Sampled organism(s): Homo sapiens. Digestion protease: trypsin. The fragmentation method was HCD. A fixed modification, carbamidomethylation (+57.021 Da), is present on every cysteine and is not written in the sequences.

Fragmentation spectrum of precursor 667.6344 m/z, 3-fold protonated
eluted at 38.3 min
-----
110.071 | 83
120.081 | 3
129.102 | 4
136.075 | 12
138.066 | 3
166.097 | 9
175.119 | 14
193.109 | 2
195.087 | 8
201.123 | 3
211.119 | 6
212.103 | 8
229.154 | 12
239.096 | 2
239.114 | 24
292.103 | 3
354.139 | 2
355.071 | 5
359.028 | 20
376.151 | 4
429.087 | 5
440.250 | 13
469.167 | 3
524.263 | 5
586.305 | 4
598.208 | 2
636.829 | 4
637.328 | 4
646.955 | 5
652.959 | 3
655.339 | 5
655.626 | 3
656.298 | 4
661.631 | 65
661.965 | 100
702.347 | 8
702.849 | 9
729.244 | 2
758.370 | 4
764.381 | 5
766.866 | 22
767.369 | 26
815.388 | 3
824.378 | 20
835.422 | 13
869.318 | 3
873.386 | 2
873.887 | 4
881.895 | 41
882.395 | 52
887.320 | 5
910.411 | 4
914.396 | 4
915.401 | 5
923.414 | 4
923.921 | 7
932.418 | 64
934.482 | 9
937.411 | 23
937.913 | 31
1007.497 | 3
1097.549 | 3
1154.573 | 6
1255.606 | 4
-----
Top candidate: HTDDEMTGYVATRWYR, high, 99%
Formula: C87H125N25O28S
Precursor mass error: -1.6 ppm
Protein match: Mitogen-activated protein kinase 14 (MAPK14, Q16539)
Taxon: Homo sapiens
Order taken from the database: Y9-R13, W14-Y15
Ions assigned:
-----
110.071 | 83 (imm H)
120.081 | 3 (?)
129.102 | 4 (?)
136.075 | 12 (imm Y)
138.066 | 3 (?)
166.097 | 9 (?)
175.119 | 14 (y1)
193.109 | 2 (?)
195.087 | 8 (?)
201.123 | 3 (?)
211.119 | 6 (a2)
212.103 | 8 (?)
229.154 | 12 (?)
239.096 | 2 (?)
239.114 | 24 (b2)
292.103 | 3 (?)
354.139 | 2 (b3)
355.071 | 5 (?)
359.028 | 20 (?)
376.151 | 4 (?)
429.087 | 5 (?)
440.250 | 13 (?)
469.167 | 3 (b4)
524.263 | 5 (y3)
586.305 | 4 (y9 2+)
598.208 | 2 (b5)
636.829 | 4 (y10 2+)
637.328 | 4 (y10 2+ 13C)
646.955 | 5 (?)
652.959 | 3 (?)
655.339 | 5 (?)
655.626 | 3 (?)
656.298 | 4 (?)
661.631 | 65 (precursor-H2O 3+)
661.965 | 100 (precursor-NH3 3+)
702.347 | 8 (y11 2+)
702.849 | 9 (y11 2+ 13C)
729.244 | 2 (b6)
758.370 | 4 (?)
764.381 | 5 (y5-NH3)
766.866 | 22 (y12 2+)
767.369 | 26 (y12 2+ 13C)
815.388 | 3 (y13-H2O 2+)
824.378 | 20 (y13 2+)
835.422 | 13 (y6-NH3)
869.318 | 3 (b8-H2O)
873.386 | 2 (y14-NH3 2+)
873.887 | 4 (?)
881.895 | 41 (y14 2+)
882.395 | 52 (y14 2+ 13C)
887.320 | 5 (b8)
910.411 | 4 (?)
914.396 | 4 (?)
915.401 | 5 (?)
923.414 | 4 (y15-H2O 2+)
923.921 | 7 (y15-H2O 2+ 13C)
932.418 | 64 (y15 2+)
934.482 | 9 (y7-NH3)
937.411 | 23 (?)
937.913 | 31 (?)
1007.497 | 3 (?)
1097.549 | 3 (y8-NH3)
1154.573 | 6 (y9-NH3)
1255.606 | 4 (y10-NH3)
-----